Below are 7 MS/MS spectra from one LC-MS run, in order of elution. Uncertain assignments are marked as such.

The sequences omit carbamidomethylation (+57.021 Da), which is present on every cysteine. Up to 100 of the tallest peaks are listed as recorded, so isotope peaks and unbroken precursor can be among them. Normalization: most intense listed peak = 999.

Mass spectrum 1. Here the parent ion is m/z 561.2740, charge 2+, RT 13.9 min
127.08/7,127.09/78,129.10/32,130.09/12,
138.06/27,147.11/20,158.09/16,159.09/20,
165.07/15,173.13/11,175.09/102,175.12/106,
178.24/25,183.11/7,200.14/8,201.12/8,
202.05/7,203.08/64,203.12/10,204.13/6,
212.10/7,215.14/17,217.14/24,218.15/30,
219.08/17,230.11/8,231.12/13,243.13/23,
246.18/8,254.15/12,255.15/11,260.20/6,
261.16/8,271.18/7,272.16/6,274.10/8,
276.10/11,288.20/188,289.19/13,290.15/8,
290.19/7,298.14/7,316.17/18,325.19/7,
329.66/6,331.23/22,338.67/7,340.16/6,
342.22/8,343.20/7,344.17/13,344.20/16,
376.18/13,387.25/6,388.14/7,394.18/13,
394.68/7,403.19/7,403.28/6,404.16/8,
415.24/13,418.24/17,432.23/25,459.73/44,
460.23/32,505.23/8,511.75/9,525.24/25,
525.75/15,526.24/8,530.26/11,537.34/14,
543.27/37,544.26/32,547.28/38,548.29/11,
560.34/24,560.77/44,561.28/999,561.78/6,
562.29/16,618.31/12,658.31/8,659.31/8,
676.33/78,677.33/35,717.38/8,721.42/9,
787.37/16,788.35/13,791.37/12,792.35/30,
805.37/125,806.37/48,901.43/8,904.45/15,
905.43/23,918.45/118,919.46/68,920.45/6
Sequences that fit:
1. AMLEEEKDR picked at isotope +1 (confidence 99%)
PTMs: none
Theoretical neutral mass: 1119.5230 Da
Observed mass: 1120.533 Da (M+1 peak)
Peaks accounted for: y1-NH3 (158.09) | a2 (175.09) | y1 (175.12) | b2 (203.08) | int LE-CO (215.14) | int LE (243.13) | y2 (290.15) | b3 (316.17) | y5-H2O^2 (329.66) | y5^2 (338.67) | int EEE (388.14) | y6-H2O^2 (394.18) | y6-H2O^2 isotope (394.68) | y6^2 (403.19) | y3 (418.24) | y7^2 (459.73) | y7^2 isotope (460.23) | y8^2 (525.24) | y4-NH3 (530.26) | y4 (547.28) | y4 isotope (548.29) | precursor^2 (560.77) | y5-H2O (658.31) | y5-NH3 (659.31) | y5 (676.33) | y5 isotope (677.33) | y6-H2O (787.37) | y6-NH3 (788.35) | y6 (805.37) | y6 isotope (806.37) | y7-NH3 (901.43) | y7 (918.45) | y7 isotope (919.46) | y7 2nd isotope (920.45)

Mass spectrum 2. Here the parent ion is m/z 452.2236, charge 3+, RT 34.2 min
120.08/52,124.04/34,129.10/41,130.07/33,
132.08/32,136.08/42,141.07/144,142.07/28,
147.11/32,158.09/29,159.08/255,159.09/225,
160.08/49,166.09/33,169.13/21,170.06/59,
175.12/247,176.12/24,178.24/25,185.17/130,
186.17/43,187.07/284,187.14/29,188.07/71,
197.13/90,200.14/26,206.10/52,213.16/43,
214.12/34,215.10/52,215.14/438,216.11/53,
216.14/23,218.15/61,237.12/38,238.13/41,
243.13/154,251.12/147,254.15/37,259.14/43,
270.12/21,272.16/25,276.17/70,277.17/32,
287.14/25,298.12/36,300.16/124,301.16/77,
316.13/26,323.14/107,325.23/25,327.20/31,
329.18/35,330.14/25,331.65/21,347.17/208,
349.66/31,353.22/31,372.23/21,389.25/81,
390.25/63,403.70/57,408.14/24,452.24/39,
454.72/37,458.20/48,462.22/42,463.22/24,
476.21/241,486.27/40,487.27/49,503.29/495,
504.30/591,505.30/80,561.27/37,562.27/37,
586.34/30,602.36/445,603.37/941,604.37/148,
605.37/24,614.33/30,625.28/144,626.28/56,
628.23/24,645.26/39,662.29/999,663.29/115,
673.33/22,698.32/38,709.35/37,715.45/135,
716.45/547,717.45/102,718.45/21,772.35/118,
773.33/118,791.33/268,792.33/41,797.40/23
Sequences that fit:
1. ELWQVHEEQR picked at isotope +1 (confidence 35%)
Observed mass: 1353.649 Da (M+1 peak)
Peaks accounted for: y1-NH3 (158.09) | W immonium (159.09) | y1 (175.12) | y1 isotope (176.12) | a2 (215.14) | a2 isotope (216.14) | b2 (243.13) | y5^2 (349.66) | y7-NH3^2 (454.72) | y4 (561.27) | y4 isotope (562.27) | y5 (698.32) | y6 (797.40)

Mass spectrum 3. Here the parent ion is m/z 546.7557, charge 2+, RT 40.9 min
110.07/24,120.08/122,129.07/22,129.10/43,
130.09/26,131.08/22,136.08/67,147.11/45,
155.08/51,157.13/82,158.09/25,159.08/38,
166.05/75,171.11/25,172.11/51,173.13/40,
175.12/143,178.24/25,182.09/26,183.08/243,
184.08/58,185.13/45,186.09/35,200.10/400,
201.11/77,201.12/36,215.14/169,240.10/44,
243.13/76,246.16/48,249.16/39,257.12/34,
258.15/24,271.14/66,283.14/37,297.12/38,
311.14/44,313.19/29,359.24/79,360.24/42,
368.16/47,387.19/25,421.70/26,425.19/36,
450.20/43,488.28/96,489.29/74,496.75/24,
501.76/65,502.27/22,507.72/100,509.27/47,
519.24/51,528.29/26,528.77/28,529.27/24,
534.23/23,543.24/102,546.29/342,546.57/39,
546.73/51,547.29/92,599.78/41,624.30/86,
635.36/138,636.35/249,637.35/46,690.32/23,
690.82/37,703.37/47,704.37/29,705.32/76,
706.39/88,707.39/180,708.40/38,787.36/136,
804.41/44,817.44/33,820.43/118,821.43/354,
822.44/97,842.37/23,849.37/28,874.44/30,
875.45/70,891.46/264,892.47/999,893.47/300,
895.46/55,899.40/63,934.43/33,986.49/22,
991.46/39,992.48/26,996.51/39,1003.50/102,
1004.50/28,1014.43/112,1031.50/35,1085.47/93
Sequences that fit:
1. TGFYDYQAK (confidence 90%)
PTMs: none
Theoretical neutral mass: 1091.4924 Da
Observed mass: 1091.497 Da
Peaks accounted for: F immonium (120.08) | y1-H2O (129.10) | y1-NH3 (130.09) | a2 (131.08) | Y immonium (136.08) | y1 (147.11) | b2 (159.08) | y2-NH3 (201.12) | y4 (509.27) | y5 (624.30) | y6 (787.36) | y7 (934.43) | y8 (991.46)

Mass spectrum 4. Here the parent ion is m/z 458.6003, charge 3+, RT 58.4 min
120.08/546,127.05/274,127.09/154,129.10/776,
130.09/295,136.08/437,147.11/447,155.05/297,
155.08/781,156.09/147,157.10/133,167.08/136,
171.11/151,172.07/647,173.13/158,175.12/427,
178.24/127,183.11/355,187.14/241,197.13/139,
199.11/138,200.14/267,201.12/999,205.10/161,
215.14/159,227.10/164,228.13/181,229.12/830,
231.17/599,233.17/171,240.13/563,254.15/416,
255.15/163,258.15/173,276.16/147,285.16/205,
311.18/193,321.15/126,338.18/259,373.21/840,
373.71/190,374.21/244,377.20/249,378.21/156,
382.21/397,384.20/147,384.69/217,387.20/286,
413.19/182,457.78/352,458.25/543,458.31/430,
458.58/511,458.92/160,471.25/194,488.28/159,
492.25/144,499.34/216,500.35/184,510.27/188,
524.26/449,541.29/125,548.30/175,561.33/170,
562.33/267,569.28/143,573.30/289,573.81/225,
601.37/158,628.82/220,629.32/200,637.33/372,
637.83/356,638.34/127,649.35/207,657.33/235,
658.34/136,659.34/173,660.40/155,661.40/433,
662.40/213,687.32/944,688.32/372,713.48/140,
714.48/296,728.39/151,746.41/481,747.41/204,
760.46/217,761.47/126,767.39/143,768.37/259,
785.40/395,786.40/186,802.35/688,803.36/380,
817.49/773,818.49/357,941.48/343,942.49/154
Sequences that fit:
1. AGALSIIPTTTGAAK picked at isotope +2 (confidence 90%)
PTMs: none
Theoretical neutral mass: 1370.7769 Da
Observed mass: 1372.779 Da (M+2 peak)
Peaks accounted for: y1-H2O (129.10) | y1-NH3 (130.09) | y1 (147.11) | y2-H2O (200.14) | y2-NH3 (201.12) | y8^2 (373.71) | y8^2 isotope (374.21) | b5-H2O (382.21) | y6 (548.30) | y7 (649.35) | y8-H2O (728.39) | y8 (746.41) | y8 isotope (747.41)

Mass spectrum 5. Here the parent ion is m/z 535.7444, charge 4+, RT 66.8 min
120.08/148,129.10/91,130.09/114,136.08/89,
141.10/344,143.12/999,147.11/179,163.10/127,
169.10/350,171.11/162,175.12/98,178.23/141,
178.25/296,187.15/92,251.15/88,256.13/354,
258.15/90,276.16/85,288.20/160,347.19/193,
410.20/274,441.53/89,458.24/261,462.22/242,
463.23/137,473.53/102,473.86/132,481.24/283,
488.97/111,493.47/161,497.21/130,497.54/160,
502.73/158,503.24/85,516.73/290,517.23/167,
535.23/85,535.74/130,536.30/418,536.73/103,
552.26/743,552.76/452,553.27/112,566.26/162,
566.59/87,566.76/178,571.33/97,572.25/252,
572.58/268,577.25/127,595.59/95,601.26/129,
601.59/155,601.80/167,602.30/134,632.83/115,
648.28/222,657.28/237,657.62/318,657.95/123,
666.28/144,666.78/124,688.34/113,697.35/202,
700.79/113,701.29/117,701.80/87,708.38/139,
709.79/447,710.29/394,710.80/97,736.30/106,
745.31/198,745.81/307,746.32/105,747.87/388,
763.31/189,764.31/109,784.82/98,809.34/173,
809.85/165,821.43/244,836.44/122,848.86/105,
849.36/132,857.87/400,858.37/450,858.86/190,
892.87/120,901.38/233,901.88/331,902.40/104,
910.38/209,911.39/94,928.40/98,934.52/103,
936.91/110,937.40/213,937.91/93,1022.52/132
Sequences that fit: unknown
Observed mass: 2138.948 Da

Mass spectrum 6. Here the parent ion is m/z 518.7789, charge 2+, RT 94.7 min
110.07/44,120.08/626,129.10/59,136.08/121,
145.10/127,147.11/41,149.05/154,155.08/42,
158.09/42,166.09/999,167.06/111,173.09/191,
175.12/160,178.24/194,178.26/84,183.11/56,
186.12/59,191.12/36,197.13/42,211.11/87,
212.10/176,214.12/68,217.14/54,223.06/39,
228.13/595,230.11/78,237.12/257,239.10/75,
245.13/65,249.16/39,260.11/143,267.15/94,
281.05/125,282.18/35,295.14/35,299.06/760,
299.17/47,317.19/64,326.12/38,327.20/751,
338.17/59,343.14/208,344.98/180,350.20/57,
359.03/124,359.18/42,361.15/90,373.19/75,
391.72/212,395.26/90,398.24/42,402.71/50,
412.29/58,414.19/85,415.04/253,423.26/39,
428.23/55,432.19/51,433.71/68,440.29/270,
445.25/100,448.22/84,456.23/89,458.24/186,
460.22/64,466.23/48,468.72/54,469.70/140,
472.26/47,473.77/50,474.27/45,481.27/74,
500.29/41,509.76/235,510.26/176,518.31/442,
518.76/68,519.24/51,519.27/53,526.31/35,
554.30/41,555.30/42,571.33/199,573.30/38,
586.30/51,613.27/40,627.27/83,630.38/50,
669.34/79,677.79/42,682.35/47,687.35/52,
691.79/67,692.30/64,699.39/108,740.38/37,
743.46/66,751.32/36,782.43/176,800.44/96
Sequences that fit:
1. INVIMQTAF (confidence 99%)
PTMs: none
Theoretical neutral mass: 1035.5423 Da
Observed mass: 1035.543 Da
Peaks accounted for: F immonium (120.08) | int TA-CO (145.10) | int TA-H2O (155.08) | y1 (166.09) | int TA (173.09) | int NV-CO (186.12) | b2-NH3 (211.11) | int QT-H2O (212.10) | int NV (214.12) | int IM-CO (217.14) | b2 (228.13) | int QT (230.11) | y2 (237.12) | int IM (245.13) | int MQ (260.11) | b3 (327.20) | y3 (338.17) | int MQT-H2O (343.14) | int MQT (361.15) | int IMQ (373.19) | a4 (412.29) | b4-NH3 (423.26) | int MQTA (432.19) | b4 (440.29) | y4-H2O (448.22) | int NVIM (458.24) | y4 (466.23) | int VIMQ (472.26) | b5-NH3 (554.30) | b5 (571.33) | b6-NH3 (682.35) | b6 (699.39) | b7-H2O (782.43) | b7 (800.44)

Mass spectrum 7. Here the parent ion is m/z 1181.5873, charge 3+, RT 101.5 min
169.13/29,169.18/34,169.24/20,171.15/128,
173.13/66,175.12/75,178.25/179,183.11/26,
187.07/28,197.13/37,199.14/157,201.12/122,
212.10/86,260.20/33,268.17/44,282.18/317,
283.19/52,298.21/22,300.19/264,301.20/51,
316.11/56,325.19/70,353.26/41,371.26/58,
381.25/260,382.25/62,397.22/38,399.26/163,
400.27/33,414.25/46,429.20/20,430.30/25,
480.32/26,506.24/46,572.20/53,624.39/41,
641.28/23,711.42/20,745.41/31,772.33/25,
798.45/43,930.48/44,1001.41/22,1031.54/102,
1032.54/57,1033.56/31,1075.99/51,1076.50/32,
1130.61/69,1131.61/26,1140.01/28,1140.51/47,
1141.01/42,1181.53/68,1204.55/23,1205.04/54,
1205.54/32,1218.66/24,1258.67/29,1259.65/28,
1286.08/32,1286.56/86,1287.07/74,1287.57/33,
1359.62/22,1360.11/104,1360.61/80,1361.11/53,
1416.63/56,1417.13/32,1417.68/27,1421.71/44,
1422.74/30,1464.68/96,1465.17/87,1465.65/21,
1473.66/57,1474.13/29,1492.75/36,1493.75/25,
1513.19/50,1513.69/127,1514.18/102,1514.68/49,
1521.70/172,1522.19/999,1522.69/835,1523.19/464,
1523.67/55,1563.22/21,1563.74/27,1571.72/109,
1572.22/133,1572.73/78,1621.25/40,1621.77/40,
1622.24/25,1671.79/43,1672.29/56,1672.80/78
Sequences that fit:
1. ADELETMQVGTHPALTASPVAYQVTNAAEDAVLK picked at isotope +2 (confidence 70%)
2. ADELETMQ(deam)VGTHPALTASPVAYQVTNAAEDAVLK picked at isotope +1 (confidence 10%)
3. ADELETMQVGTHPALTASPVAYQ(deam)VTNAAEDAVLK picked at isotope +1 (confidence 10%)
Protein's organism: Moorella thermoacetica
Observed mass: 3541.740 Da (M+2 peak)
Peaks accounted for (first sequence): b2 (187.07) | y2 (260.20) | b3 (316.11) | b4 (429.20) | y4 (430.30) | b6-H2O (641.28) | y7 (745.41) | y10 (1031.54) | y10 isotope (1032.54) | y11 (1130.61) | y11 isotope (1131.61) | y12 (1258.67)

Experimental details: The material is from Moorella thermoacetica ATCC 39073. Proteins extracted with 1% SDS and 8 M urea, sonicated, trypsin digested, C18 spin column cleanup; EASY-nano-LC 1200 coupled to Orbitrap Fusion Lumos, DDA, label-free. The protein sample was treated with trypsin for digestion. MS2 spectra: HCD, acquired on Orbitrap Fusion Lumos.